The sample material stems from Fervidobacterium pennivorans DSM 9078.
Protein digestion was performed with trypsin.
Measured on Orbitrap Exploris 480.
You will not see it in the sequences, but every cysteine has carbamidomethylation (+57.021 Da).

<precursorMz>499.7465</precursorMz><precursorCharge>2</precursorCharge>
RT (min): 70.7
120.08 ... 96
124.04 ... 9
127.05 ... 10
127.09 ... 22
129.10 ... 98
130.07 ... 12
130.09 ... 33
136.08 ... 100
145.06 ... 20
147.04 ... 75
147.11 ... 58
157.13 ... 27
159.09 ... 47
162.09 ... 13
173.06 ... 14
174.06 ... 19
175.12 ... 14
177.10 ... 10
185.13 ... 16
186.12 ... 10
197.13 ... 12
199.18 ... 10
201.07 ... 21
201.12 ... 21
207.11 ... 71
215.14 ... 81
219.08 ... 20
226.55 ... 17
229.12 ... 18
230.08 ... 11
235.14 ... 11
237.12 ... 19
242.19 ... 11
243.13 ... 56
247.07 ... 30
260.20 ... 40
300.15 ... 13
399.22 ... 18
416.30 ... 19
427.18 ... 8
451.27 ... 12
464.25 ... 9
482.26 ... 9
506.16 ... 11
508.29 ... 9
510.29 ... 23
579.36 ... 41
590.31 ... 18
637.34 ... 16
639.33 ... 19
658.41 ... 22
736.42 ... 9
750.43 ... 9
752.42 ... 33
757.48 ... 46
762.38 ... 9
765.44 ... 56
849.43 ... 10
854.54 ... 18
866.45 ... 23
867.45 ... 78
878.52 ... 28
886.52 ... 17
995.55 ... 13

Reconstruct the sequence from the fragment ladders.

The precursor at m/z 499.7465, charge 2+, has a neutral mass of 997.478 Da.

In the y series, reading runs from the C-terminus and begins at water plus a proton (19.018):
y1 147.11: +128.09 = K
y2 260.20: +113.09 = L/I
y4 510.29: +250.09 = perhaps S + Y (order unknown)
y5 639.33: +129.04 = E
y6 752.42: +113.09 = L/I
y7 867.45: +115.03 = D
Mass difference, last y ion to MH+: 131.04 = M

These singly charged ions give only part of the sequence: MDLE(250.09 Da)LK. Each L may be isoleucine.

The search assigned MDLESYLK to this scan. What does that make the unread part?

SY accounts for the 250.09 gap (calc. 250.095).
Calculated mass 997.479 Da; observed 997.478 Da.

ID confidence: 99%
Peak labels: y1-H2O 129.10, y1-NH3 130.09, imm Y 136.08, y1 147.11, a2 219.08, y2-H2O 242.19, b2 247.07, y2 260.20, y4 510.29, y5 639.33, y6 752.42, y7-H2O 849.43, y7 867.45
Probable co-eluting peptide: DGGM(ox)EIIWYLRK [z=3] - b2 173.06, b3 230.08, y3 416.30, b5 506.16, y4 579.36, y5 765.44, y6 878.52